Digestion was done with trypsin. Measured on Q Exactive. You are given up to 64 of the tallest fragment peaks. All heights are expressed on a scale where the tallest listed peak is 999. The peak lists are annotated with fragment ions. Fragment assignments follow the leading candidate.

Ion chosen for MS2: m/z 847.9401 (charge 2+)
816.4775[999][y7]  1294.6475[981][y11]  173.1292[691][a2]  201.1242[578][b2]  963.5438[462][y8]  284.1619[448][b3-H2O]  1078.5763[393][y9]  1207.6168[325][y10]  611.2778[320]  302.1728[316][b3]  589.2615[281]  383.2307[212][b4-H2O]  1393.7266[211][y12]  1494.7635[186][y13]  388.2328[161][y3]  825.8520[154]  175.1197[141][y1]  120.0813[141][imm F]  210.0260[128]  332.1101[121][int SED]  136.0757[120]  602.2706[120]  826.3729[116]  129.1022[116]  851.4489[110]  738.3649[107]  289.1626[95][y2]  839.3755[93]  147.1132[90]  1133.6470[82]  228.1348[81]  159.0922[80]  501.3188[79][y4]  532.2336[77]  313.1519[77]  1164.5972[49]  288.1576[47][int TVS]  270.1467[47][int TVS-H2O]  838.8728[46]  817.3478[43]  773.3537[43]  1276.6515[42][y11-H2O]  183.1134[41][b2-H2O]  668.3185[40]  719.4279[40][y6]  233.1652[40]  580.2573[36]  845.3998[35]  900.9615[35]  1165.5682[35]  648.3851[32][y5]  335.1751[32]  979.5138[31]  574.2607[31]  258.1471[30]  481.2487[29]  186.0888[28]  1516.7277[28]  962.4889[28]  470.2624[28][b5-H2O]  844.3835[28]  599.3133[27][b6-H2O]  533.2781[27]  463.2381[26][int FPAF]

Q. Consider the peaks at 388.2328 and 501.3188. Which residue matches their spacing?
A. Delta = 113.0860; match: leucine or isoleucine (L/I) (residue mass 113.0841).

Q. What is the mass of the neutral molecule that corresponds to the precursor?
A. Computed: 1693.866 Da. Method: (m/z − 1.00728) × 2.

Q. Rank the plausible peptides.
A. TVTVSEDFPAFIVNR (prob. 99%)